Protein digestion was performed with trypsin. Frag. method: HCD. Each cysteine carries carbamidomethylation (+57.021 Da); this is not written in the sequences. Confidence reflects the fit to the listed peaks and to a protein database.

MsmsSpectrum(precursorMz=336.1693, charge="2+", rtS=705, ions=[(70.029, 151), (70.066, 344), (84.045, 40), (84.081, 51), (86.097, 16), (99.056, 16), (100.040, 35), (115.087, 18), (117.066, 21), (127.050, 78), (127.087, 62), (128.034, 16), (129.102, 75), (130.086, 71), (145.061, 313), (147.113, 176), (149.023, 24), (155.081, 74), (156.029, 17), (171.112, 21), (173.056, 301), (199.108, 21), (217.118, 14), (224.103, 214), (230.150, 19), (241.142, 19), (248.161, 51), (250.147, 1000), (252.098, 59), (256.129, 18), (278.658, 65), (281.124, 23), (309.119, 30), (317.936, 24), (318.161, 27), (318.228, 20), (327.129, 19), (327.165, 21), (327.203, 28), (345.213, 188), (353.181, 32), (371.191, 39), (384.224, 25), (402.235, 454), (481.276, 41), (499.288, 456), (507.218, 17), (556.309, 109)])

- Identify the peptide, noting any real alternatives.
  N[+0.9840]GPGPTK - near certain, 99%

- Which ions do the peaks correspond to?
  70.066 immonium P | 84.081 immonium K-NH3 | 127.087 internal GP-CO | 129.102 y1-H2O | 130.086 y1-NH3 | 145.061 a2 | 147.113 y1 | 155.081 internal GP | 156.029 b2-NH3 | 171.112 internal PT-CO | 173.056 b2 | 199.108 internal PT | 230.150 y2-H2O | 241.142 y5-H2O++ | 248.161 y2 | 250.147 y5++ | 252.098 b3-H2O | 256.129 internal GPT | 278.658 y6++ | 309.119 b4-H2O | 327.129 b4 | 327.165 prec-H2O++ | 327.203 y3-H2O | 345.213 y3 | 353.181 internal PGPT | 384.224 y4-H2O | 402.235 y4 | 481.276 y5-H2O | 499.288 y5 | 507.218 b6-H2O | 556.309 y6

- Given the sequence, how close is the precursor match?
  Calculated m/z 336.1716 implies an error of -6.8 ppm.

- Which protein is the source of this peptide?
  Fibronectin (FN1, P02751), residues 1671 to 1677.

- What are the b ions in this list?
  b2 and b4.

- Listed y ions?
  y1, y2, y3, y4, y5 and y6.